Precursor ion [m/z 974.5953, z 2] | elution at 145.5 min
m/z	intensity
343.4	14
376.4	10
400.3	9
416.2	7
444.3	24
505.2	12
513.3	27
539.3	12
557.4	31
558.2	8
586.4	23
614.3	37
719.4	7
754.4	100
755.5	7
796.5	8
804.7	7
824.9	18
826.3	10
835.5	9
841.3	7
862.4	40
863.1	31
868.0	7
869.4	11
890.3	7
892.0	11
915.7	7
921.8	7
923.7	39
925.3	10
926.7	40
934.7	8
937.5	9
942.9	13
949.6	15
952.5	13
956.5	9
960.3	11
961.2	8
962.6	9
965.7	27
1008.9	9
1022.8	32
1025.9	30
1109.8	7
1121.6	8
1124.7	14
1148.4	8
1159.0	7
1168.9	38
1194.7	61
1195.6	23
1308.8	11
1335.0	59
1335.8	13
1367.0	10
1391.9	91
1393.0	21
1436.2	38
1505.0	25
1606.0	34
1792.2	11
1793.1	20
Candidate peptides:
1. (+229.16)-LTLGPIVVGDLQPVAAR (near certain)
PTMs: a TMT 6/10/11-plex tag on the N-terminus | Precursor error: +2.1 ppm | Explained intensity: 67% | Bond coverage: 10 of 16
Ions assigned:
| m/z | ion |
|---|---|
| 343.4 | b1 |
| 444.3 | b2 |
| 513.3 | y5 or y10++ |
| 539.3 | b3-H2O |
| 557.4 | b3 |
| 558.2 | b3 iso1 |
| 586.4 | a4 |
| 614.3 | b4 |
| 754.4 | y7 |
| 755.5 | y7 iso1 |
| 796.5 | a6 |
| 824.9 | b6 |
| 869.4 | y8 |
| 923.7 | b7 |
| 926.7 | y9 |
| 965.7 | p-H2O++ |
| 1022.8 | b8 |
| 1025.9 | y10 |
| 1124.7 | y11 |
| 1194.7 | b10 |
| 1195.6 | b10 iso1 |
| 1335.0 | y13 |
| 1335.8 | y13 iso1 |
| 1391.9 | y14 |
| 1393.0 | y14 iso1 |
| 1436.2 | b12 |
| 1505.0 | y15 |
| 1606.0 | y16 |

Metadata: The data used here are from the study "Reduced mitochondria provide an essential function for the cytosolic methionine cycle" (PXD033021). The sample material stems from Paratrimastix pyriformis. Experimental condition: material: cells; tmt channels: differential centrifugation subcellular fractions (LOPIT). The protease used was trypsin. Instrument = Orbitrap Fusion; fragmentation = CID. Expect fragment mass errors of up to 0.5 m/z.